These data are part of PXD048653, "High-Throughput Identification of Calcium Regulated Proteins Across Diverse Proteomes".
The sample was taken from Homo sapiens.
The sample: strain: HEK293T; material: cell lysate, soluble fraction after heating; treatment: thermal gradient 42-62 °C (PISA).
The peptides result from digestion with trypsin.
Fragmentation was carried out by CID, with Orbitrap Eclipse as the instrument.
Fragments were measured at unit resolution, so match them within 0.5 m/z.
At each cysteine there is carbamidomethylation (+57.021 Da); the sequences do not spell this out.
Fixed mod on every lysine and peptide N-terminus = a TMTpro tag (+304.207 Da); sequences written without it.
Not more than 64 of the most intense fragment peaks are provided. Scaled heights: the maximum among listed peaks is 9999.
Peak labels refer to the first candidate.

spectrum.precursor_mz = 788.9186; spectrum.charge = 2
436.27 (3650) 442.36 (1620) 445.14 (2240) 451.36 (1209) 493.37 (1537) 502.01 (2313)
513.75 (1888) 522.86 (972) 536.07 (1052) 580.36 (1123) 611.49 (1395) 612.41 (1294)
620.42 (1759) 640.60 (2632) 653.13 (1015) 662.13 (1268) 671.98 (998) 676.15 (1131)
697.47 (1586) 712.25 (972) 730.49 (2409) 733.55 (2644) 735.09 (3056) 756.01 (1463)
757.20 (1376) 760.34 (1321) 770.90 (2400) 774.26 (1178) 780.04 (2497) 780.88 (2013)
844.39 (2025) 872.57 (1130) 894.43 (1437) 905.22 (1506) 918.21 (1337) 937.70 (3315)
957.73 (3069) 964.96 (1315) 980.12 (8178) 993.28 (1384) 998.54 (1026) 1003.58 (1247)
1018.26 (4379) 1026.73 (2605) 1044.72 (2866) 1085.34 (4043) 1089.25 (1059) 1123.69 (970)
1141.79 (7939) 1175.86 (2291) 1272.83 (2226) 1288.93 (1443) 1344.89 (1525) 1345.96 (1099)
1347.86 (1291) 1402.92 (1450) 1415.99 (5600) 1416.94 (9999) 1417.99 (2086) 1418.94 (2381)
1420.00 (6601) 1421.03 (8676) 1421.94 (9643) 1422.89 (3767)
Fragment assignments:
620.42 → y5
733.55 → y6
937.70 → y8
1141.79 → y10
436.27 → b1
493.37 → b2
640.60 → b3
697.47 → b4
957.73 → b6
1044.72 → b7
1175.86 → b8
1288.93 → b9
1402.92 → b10
1026.73 → b7-H2O
780.04 → parent-H2O++
Top hit: MGFGFISMINR - high, 99%
Modifications: only the fixed ones
Chemical formula: C65[13C]7H114N16[15N]2O17S2
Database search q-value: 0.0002
Precursor neutral mass: 1575.823 Da